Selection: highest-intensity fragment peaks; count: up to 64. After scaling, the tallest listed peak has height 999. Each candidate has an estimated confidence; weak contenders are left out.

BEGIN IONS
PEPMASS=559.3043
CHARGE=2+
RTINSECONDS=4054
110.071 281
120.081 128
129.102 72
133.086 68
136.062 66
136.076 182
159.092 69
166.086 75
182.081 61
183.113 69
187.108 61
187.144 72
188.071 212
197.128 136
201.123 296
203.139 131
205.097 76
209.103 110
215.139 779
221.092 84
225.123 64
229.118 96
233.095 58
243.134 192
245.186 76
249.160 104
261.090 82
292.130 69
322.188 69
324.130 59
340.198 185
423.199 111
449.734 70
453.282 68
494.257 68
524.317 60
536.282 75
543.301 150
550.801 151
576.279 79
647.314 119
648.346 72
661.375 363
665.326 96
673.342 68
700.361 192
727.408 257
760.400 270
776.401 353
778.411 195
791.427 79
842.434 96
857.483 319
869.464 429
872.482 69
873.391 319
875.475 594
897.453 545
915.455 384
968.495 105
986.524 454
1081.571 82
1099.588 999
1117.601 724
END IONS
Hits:
* EIVDHALHAL	0.99
PTMs: none
Elemental formula: C50H80N14O15
Theoretical neutral mass: 1116.5928 Da
Precursor mass error: +1.2 ppm
Share of listed intensity explained: 46%
Bond coverage: 7 of 9
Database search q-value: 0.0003
Protein match: Catenin delta-1 (CTNND1, O60716)
Taxon: Homo sapiens
Measured neutral mass: 1116.594 Da
Order not fixed by the main ion series: E1-I2, A9-L10
Ion assignments:
* 215.14 = a2
* 1117.60 = p
* 875.48 = y8
* 897.45 = b8-H2O
* 661.38 = y6
* 776.40 = y7
* 110.07 = imm. H
* 760.40 = b7-H2O
* 778.41 = b7
* 243.13 = b2
* 340.20 = y3
* 203.14 = y2
* 647.31 = b6-H2O
* 423.20 = int VDHA
* 209.10 = int HA
* 968.50 = b9-H2O
* 665.33 = b6
* 576.28 = b5-H2O
* 322.19 = y3-H2O
* 453.28 = y4
* 225.12 = b2-H2O
* 524.32 = y5
* 324.13 = int DHA

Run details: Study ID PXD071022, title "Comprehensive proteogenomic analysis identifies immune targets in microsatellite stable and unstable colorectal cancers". The sample is from Homo sapiens. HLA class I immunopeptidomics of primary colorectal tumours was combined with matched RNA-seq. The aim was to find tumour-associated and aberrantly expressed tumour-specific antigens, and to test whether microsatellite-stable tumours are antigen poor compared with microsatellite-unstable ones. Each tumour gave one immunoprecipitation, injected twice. The sample: material: primary tumor tissue (large intestine); clinical group: colorectal adenocarcinoma; extract: HLA class I peptides (W6/32 immunoprecipitation). Enzyme: none (no digestion step). The peptides were measured on Orbitrap Ascend.